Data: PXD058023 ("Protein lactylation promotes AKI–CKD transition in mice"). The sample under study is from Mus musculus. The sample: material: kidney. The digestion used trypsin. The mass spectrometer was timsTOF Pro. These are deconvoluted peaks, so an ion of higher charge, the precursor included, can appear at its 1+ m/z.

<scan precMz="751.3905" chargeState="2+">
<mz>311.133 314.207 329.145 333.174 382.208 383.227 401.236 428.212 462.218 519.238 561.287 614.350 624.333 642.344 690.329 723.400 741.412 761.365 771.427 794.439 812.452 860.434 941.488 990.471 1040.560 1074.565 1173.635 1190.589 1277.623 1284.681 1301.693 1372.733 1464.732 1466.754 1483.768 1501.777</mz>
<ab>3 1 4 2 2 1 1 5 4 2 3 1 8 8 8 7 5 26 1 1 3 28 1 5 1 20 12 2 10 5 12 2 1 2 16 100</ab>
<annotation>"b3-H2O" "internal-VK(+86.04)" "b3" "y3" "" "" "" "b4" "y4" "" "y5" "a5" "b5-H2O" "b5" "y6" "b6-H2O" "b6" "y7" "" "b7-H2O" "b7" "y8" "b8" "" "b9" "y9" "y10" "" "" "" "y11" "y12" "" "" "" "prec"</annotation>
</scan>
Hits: {"EAQVK(+86.04)VAEVEGEK": "90%"}
Mods: hydroxyisobutyrylation on K5; Chemical formula: C64H108N16O25; Theoretical neutral mass: 1500.7672 Da; Cleavages seen: 10 of 12; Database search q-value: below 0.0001; Observed mass: 1500.766 Da